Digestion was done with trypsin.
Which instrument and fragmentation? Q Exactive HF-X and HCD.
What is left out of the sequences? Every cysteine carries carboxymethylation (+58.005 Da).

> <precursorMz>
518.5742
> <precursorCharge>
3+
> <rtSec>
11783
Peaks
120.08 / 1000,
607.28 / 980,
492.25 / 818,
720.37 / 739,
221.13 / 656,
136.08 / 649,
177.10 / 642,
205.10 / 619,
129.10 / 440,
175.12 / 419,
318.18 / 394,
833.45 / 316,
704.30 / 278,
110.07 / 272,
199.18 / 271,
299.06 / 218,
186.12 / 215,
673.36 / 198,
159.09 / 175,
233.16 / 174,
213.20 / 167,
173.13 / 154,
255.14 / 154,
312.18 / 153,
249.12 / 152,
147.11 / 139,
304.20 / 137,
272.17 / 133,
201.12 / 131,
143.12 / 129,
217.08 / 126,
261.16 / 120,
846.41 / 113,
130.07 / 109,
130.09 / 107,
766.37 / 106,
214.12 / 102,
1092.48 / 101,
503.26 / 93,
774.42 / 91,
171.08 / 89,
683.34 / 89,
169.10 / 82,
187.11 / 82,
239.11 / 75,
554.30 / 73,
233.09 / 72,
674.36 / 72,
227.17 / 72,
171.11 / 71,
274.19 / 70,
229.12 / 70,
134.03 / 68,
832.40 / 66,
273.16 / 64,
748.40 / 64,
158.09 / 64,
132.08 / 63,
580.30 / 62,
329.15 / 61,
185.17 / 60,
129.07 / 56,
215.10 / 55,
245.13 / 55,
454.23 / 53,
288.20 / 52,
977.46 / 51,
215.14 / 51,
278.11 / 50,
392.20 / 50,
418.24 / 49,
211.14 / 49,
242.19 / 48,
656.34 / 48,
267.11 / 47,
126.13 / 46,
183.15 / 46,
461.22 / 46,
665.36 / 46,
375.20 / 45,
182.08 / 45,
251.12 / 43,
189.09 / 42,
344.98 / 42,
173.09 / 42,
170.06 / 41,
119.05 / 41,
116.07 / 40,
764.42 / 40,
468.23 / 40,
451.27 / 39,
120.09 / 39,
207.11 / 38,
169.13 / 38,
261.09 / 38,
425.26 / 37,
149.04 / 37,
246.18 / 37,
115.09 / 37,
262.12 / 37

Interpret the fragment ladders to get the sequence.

The neutral mass is 1552.701 Da for the 3+ precursor at m/z 518.5742.

y ladder, read from the C-terminal end, beginning with water plus a proton (19.018):
y1 175.12: +156.10 = R
y2 312.18: +137.06 = H
y3 425.26: +113.08 = L/I
y4 554.30: +129.04 = E
y5 683.34: +129.04 = E
y6 846.41: +163.07 = Y
y7 977.46: +131.05 = M
y8 1092.48: +115.02 = D
What remains between the final y ion and the whole peptide (MH+)? 461.23 = residues not identified by this step

From these steps alone: [461.23 Da]DMYEELHR. L stands for leucine or isoleucine, which have the same mass.

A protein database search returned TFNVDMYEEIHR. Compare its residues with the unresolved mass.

Gap 461.23 -> TFNV (461.227)
Total: 1552.698 Da calculated, 1552.701 Da from the precursor.

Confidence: almost certain
Assignments:
ion	m/z
y1	175.12
y2	312.18
y3	425.26
y4	554.30
y5	683.34
y6	846.41
y7	977.46
y8	1092.48
b2	249.12
y1-NH3	158.09
a2	221.13
int NVD	329.15
Imm-H	110.07
Imm-F	120.08
Imm-Y	136.08
Looks chimeric with: GFLIDGYPR [z=2] - b2 205.10, y2 272.17, b3 318.18, y4 492.25, y5 607.28, y6 720.37, b7 766.37, y7 833.45